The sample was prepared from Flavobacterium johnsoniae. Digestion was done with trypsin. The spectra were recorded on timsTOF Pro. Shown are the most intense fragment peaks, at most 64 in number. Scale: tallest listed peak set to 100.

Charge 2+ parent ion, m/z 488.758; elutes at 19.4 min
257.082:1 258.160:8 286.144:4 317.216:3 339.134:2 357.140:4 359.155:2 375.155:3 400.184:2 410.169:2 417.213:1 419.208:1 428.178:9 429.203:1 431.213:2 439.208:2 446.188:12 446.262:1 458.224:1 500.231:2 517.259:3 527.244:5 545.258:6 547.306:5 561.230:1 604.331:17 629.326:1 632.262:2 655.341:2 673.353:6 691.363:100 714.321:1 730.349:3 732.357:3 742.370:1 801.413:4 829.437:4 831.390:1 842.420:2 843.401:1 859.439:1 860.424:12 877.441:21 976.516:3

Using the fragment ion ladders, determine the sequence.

Converting the precursor at m/z 488.758 (2+) to neutral mass gives 975.501 Da.

From the C-terminus, the y series, with water plus one proton (19.018) as its origin:
y 317.216: +298.198 = a gap that this step does not resolve
y 446.262: +129.046 = E
y 547.306: +101.044 = T
y 604.331: +57.025 = G
y 691.363: +87.032 = S
y 877.441: +186.078 = W
Spacing between the final y ion and MH+: 99.07 = V

That gives VWSGTE[298.198 Da]; these steps do not settle the rest.

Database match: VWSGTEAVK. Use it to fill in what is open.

The gap of 298.198 is AVK, calculated 298.200.
Whole peptide: calculated 975.503 Da, measured 975.501.

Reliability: 0.98
Ions assigned: 317.216 = y3 | 446.262 = y4 | 547.306 = y5 | 604.331 = y6 | 691.363 = y7 | 877.441 = y8 | 673.353 = y7-H2O | 859.439 = y8-H2O | 860.424 = y8-NH3 | 258.160 = a2 | 976.516 = prec | 359.155 = int GTEA